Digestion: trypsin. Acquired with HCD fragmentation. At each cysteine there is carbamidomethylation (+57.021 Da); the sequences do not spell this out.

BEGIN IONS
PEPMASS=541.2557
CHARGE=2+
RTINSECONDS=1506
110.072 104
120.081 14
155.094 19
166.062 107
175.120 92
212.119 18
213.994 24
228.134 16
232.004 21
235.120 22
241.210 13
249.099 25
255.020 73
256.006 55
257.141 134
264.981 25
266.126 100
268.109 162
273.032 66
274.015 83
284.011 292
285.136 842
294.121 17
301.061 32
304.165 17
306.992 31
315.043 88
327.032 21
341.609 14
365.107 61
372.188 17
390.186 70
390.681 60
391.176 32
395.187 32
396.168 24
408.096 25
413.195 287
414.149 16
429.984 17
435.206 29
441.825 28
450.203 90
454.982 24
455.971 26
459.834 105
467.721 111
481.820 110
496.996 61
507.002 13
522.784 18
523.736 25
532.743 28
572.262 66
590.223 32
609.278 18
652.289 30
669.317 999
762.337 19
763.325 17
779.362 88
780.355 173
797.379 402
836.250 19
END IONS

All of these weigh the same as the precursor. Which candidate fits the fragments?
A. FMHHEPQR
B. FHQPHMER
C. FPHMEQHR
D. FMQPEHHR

B
Matched b and y ions: 2 for A, 9 for B, 2 for C and 2 for D.

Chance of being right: 0.99
Annotated peaks:
ion	m/z
H immonium	110.072
F immonium	120.081
y1	175.120
int(PH)	235.120
a2	257.141
int(HQ)	266.126
b2	285.136
y2	304.165
y6-H2O(2+)	390.186
y6-NH3(2+)	390.681
b3-H2O	395.187
b3-NH3	396.168
b3	413.195
y3	435.206
y7(2+)	467.721
precursor-NH3(2+)	532.743
y4	572.262
y5-NH3	652.289
y5	669.317
y6-H2O	779.362
y6-NH3	780.355
y6	797.379